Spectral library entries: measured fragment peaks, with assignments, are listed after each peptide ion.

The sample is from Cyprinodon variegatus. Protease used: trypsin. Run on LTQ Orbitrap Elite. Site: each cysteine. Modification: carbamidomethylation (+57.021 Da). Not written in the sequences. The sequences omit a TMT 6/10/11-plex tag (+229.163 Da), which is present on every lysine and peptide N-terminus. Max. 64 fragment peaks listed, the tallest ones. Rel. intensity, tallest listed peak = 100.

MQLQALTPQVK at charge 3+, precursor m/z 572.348
101.0708 24 Q immonium
110.0708 14
216.8626 14
230.1701 68 intact tag
245.1381 17
248.1808 30
251.2482 61
253.2415 84
255.2487 99
255.2611 52
257.2554 61
257.2681 40
261.2686 24
321.6921 17
342.2180 27 y4-NH3(2+)
343.4015 14
361.2108 37 b1
376.2755 92 y1
428.3836 17
429.0876 26
430.7611 19
451.2279 35
475.3430 59 y2
486.5988 15
489.2701 85 b2
492.7541 15
530.8533 18
537.4715 18
542.5024 15
556.3651 14
557.5401 14
560.5492 16
586.3723 27 y3-NH3
587.1004 15
602.3533 100 b3
603.4002 34 y3
615.6161 15
653.2145 16
656.4818 16
700.4551 64 y4
714.3651 17
730.4092 84 b4
773.4518 17 a5
801.4449 62 b5
812.8203 16
814.7690 18
831.9828 16
832.5983 18
846.7957 18
901.1899 17
914.5251 25 b6
941.1686 19
954.9336 18
999.7181 18
1027.3750 26
1115.6731 21
1210.7937 28
1240.7661 23
1316.1730 22
1343.8809 23
1355.1051 28
1437.6971 28
1566.0969 23
1595.3760 27
Reliability: 0.99

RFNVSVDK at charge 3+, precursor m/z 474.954
110.0716 13
120.0808 8 F immonium
159.1127 7
175.1187 8
193.6389 4 b1(2+)
223.6516 8
230.1702 54 intact tag
248.1805 11
251.2478 61
253.2421 61
255.2487 100
255.2611 56
257.2548 41
257.2679 27
261.2683 23
275.6865 4
294.6708 7
324.1948 16 b3(2+)
334.1786 4
336.1871 4
344.2498 5
359.7319 21
365.2385 8
369.2444 9
376.2761 38 y1
393.1994 4
424.6588 4
429.0891 14
444.5203 13
445.7623 13 y6(2+)
453.2812 7
473.3257 6
491.3016 31 y2
516.3123 19 b2-NH3
524.2920 20 b7(2+)
533.2963 11
577.9294 4
590.3700 10 y3
602.3560 6
605.3542 6
630.3563 33 b3-NH3
633.8646 14
677.4013 17 y4
683.7100 4
718.4500 7
791.4586 4
805.4874 17 a5
816.4557 8 b5-NH3
833.4800 17 b5
884.4806 5
887.5271 4
1002.2614 4
1020.9050 5
1022.4371 4
1026.1987 4
1047.5657 7
1216.6077 5
1222.9668 4
1267.7324 37
1316.7712 5
1339.5087 5
1340.6428 4
1401.4375 5
1422.3062 5
Reliability: 0.99

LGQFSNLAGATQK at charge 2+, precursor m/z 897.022
106.5463 3
173.1498 6
186.0871 3
186.1534 4
188.1592 3
221.6009 3
230.1704 73 intact tag
251.2482 54
253.2418 73
255.2487 100
255.2607 46
261.2690 12
298.2002 3
315.1666 4 int. SNL
315.2587 11 a1
343.2542 7 b1
345.4908 2
371.8282 2
376.2759 12 y1
386.2560 2
400.2758 9 b2
429.0881 6
480.7716 2
500.3388 13 a3
504.3344 9 y2
506.6171 2
528.3353 22 b3
529.1926 2
546.5796 2
564.3090 3
565.0164 3
605.3813 8 y3
615.6344 3
647.4093 6 a4
674.3336 3
675.4017 6 b4
676.4138 6 y4
716.4293 4
733.4409 17 y5
761.1886 4
762.4336 7 b5
779.2024 7
804.4733 10 y6
848.4815 5 a6
876.4797 23 b6
915.0361 4
961.5650 7 a7
989.5623 11 b7
999.6646 3
1060.5909 12 b8
1075.3678 4
1117.6146 6 b9
1129.9475 4
1176.5526 4
1188.6561 7 b10
1262.0342 4
1265.7197 4
1284.6252 3
1311.1501 4
1455.1750 4
1465.4670 4
1637.8822 12
1720.7478 4
1793.0297 11 prec
Reliability: 0.99

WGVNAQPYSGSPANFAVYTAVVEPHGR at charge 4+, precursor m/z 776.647
120.0809 26 F immonium
136.0760 25 Y immonium
219.5679 10
230.1700 52 intact tag
233.1286 30
251.2474 30
255.2487 40
255.2615 20
257.2690 13
261.2694 14
272.6766 12
283.1417 22 int. PAN
298.6729 12
376.2772 14
379.2155 11
429.0893 33
430.2084 12 int. PANF
435.2515 11
449.2261 21 y4-NH3
466.2529 71 y4
473.2714 52 b2
499.7500 12
544.3443 18 a3
572.3405 62 b3
582.4009 11
587.3182 9
595.2946 16 y5
600.8073 13
634.7684 10
642.8031 10
686.3827 100 b4
694.3636 29 y6
696.9445 10
719.5038 9
728.8539 12
729.4280 15 a5
742.1205 10
757.4167 56 b5
774.2781 11
793.4321 24 y7
828.7769 10
857.4838 27 a6
864.4663 26 y8
872.8990 9
885.4762 47 b6
913.5072 28
965.5146 25 y9
993.4481 14
1086.5769 11
1091.7118 11
1128.5746 46 y10
1160.5867 11
1212.0773 12
1227.6396 48 y11
1259.6526 13
1280.5321 12
1298.6750 25 y12
1361.3364 12
1477.4482 13
1482.1548 16
1552.9218 25
1568.2960 12
1777.4213 20
1892.9447 17
Reliability: 0.99

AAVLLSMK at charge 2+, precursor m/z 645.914
110.0712 21
120.0809 12
173.1503 4
186.1530 6
188.1598 4
201.1237 2
213.1604 2
230.1704 58 intact tag
248.1823 2
251.2478 63
255.2482 100
255.2611 73
257.2551 29
257.2681 31
261.2686 27
273.2126 12 a1
284.1976 3 int. AVL
301.2074 19 b1
315.2597 3
343.2545 3
372.2444 37 b2
376.2756 14 y1
407.3010 8
425.9285 2
426.2581 8
426.5980 3
429.0899 3
431.9337 4
432.2676 2
439.2287 2
443.3177 7 a3
471.3120 37 b3
490.3399 3
507.3156 9 y2
544.3557 2
556.4037 3 a4
570.3527 3
578.8684 13
584.3973 26 b4
594.3478 17 y3
659.4762 3
661.3955 5
669.4891 2 a5
687.4912 11
697.4818 8 b5
707.4307 14 y4
766.5036 2 b6-H2O
784.5119 8 b6
820.5110 7 y5
920.5938 2
984.8999 2
990.6190 3 y7
1016.2748 2
1021.3494 2
1042.6837 8
1061.6538 2
1070.6802 12
1132.6940 4
1134.7037 8
1136.6958 5
1147.6589 2
1184.7181 43
1224.1538 2
1290.8225 20 prec
Reliability: 0.99